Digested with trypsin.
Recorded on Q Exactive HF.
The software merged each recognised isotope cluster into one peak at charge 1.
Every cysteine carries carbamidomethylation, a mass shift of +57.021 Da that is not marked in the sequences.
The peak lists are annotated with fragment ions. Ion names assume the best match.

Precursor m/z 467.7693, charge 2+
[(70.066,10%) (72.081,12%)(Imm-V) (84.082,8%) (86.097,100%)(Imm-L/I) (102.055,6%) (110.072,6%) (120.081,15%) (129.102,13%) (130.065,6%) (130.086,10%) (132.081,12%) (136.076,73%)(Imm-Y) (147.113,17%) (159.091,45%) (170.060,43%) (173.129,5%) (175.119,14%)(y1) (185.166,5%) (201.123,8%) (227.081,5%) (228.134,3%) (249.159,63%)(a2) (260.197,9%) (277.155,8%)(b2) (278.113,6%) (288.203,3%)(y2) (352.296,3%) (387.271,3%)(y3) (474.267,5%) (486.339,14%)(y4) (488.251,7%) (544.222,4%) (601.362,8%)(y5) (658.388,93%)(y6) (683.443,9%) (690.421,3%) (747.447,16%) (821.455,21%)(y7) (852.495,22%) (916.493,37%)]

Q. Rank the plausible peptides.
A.
* LYGDVVLR	almost certain, 99%

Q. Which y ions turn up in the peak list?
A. y1, y2, y3, y4, y5, y6 and y7.